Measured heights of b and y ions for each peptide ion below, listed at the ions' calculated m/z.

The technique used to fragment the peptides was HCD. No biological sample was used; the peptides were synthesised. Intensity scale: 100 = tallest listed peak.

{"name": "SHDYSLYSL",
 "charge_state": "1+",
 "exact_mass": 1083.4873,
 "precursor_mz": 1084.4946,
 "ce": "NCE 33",
 "peaks": {"219.13": [3, "y2"],"225.10": [78, "b2"],"340.13": [100, "b3"],"503.19": [39, "b4"],"590.22": [43, "b5"],"703.30": [29, "b6"],"866.37": [12, "b7"],"953.40": [3, "b8"]}}

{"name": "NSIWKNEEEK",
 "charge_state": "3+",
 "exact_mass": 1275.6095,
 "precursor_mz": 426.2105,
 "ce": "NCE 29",
 "peaks": {"147.11": [46, "y1"],"202.08": [19, "b2"],"276.16": [27, "y2"],"315.17": [11, "b3"],"315.17": [11, "b5++"],"388.69": [23, "y6++"],"405.20": [21, "y3"],"481.73": [100, "y7++"],"534.24": [15, "y4"],"538.27": [16, "y8++"],"581.79": [13, "y9++"],"648.28": [66, "y5"],"776.38": [54, "y6"],"962.46": [27, "y7"]}}

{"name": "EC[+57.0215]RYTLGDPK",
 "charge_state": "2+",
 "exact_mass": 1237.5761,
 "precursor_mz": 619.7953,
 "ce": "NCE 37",
 "peaks": {"147.11": [29, "y1"],"244.17": [100, "y2"],"290.08": [1, "b2"],"446.18": [6, "b3"],"609.24": [1, "b4"],"710.29": [1, "b5"],"823.38": [1, "b6"],"880.40": [3, "b7"],"995.43": [89, "b8"]}}

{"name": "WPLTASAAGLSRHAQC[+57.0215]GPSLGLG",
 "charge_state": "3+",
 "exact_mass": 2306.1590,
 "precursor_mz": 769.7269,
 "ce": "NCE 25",
 "peaks": {"189.12": [22, "y2"],"246.14": [9, "y3"],"284.14": [16, "b2"],"397.22": [19, "b3"],"498.27": [10, "b4"],"543.31": [12, "y6"],"670.33": [16, "y13++"],"674.86": [12, "b13++"],"710.38": [14, "b14++"],"755.38": [12, "y15++"],"774.41": [27, "b15++"],"854.42": [15, "b16++"],"855.44": [11, "b9"],"869.94": [8, "y18++"],"882.93": [29, "b17++"],"905.45": [16, "y19++"],"955.98": [58, "y20++"],"959.46": [12, "y10"],"968.52": [9, "b10"],"974.98": [29, "b19++"],"1012.52": [46, "y21++"],"1031.52": [21, "b20++"],"1060.03": [81, "b21++"],"1061.05": [100, "y22++"],"1096.52": [16, "y11"]}}

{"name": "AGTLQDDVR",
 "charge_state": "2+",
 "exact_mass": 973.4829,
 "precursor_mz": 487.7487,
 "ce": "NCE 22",
 "peaks": {"129.07": [5, "b2"],"175.12": [9, "y1"],"230.11": [39, "b3"],"274.19": [57, "y2"],"316.65": [6, "y5++"],"343.20": [19, "b4"],"373.20": [26, "y6++"],"389.21": [9, "y3"],"423.72": [44, "y7++"],"452.23": [20, "y8++"],"471.26": [10, "b5"],"504.24": [50, "y4"],"586.28": [2, "b6"],"632.30": [100, "y5"],"701.31": [9, "b7"],"745.38": [28, "y6"],"800.38": [1, "b8"],"846.43": [5, "y7"],"903.45": [3, "y8"]}}

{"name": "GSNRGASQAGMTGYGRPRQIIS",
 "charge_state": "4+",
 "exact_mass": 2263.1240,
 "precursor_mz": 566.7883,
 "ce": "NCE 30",
 "peaks": {"106.05": [19, "y1"],"145.06": [5, "b2"],"219.13": [8, "y2"],"315.65": [4, "b7++"],"379.68": [3, "b8++"],"415.20": [6, "b9++"],"415.20": [6, "b4"],"472.23": [3, "b5"],"543.26": [23, "b6"],"545.31": [4, "y9++"],"573.82": [28, "y10++"],"602.29": [5, "b18+++"],"624.35": [58, "y11++"],"630.30": [12, "b7"],"669.35": [3, "y19+++"],"689.87": [22, "y12++"],"707.36": [10, "y20+++"],"713.43": [6, "y6"],"718.38": [100, "y13++"],"720.37": [3, "b21+++"],"736.37": [4, "y21+++"],"753.90": [67, "y14++"],"758.35": [14, "b8"],"817.93": [6, "y15++"],"861.44": [4, "y16++"],"886.41": [7, "b10"]}}

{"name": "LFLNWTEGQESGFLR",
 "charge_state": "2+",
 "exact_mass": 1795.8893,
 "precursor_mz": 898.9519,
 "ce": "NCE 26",
 "peaks": {"175.12": [12, "y1"],"261.16": [62, "b2"],"288.20": [13, "y2"],"374.24": [15, "b3"],"435.27": [3, "y3"],"488.29": [14, "b4"],"492.29": [14, "y4"],"562.27": [4, "y10++"],"579.32": [23, "y5"],"655.31": [10, "y11++"],"674.37": [16, "b5"],"708.37": [22, "y6"],"712.33": [7, "y12++"],"768.88": [13, "y13++"],"775.41": [4, "b6"],"836.43": [12, "y7"],"842.41": [5, "y14++"],"893.45": [72, "y8"],"904.46": [5, "b7"],"1022.49": [61, "y9"],"1089.54": [2, "b9"],"1123.54": [100, "y10"],"1218.58": [1, "b10"],"1309.62": [40, "y11"],"1423.66": [26, "y12"],"1536.74": [7, "y13"]}}